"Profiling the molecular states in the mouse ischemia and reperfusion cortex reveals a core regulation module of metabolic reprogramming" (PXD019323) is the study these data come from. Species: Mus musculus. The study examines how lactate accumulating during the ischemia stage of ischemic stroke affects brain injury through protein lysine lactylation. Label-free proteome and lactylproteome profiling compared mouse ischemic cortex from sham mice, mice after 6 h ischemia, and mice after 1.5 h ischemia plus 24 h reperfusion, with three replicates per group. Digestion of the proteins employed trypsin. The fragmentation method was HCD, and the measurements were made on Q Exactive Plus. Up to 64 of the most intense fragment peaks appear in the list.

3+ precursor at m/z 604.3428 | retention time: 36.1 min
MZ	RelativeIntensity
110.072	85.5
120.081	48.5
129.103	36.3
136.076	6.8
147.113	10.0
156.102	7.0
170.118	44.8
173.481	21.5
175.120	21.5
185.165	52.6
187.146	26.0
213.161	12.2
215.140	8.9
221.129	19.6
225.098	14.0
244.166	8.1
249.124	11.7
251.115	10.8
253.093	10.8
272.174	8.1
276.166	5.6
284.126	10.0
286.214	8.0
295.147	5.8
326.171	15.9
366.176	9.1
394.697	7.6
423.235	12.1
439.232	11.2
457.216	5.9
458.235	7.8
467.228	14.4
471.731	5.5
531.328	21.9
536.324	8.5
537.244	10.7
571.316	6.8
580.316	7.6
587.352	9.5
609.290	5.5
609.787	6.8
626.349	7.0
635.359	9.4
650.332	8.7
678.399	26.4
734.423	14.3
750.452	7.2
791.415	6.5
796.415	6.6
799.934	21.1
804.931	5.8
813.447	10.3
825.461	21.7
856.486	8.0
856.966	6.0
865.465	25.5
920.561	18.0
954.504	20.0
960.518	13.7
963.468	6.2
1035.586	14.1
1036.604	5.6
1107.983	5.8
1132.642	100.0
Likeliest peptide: VLTLDHPDAVK[+86.0368]LFTR
ID confidence: 90%
Mods: hydroxyisobutyrylation on K11
Molecular formula: C83H135N21O24
Monoisotopic mass: 1809.9989 Da
Precursor mass error: +4.2 ppm
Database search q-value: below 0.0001
Protein: Geranylgeranyl pyrophosphate synthase (Ggps1, Q9WTN0)
Residues: 103-117
Residues whose order the peaks leave open: T3-D5, A9-V10
Labelled peaks:
175.12 → y1 +R
276.17 → y2 +T
423.24 → y3 +F
536.32 → y4 +L
750.45 → y5 +K[+86.0368]
920.56 → y7 +AV
1035.59 → y8 +D
1132.64 → y9 +P
635.36 → y10(2+) +H
799.93 → y13(2+) +TLD
856.49 → y14(2+) +L
571.32 → y14(3+)
213.16 → b2 +VL
626.35 → y10-H2O(2+)
791.42 → y13-NH3(2+)
185.17 → a2
286.21 → a3
187.15 → LT-CO internal
215.14 → LT internal
221.13 → FT-CO internal
225.10 → DH-CO internal
249.12 → FT internal
253.09 → DH internal
284.13 → PDA internal
366.18 → LDH internal
467.23 → TLDH internal
110.07 → imm. H
120.08 → imm. F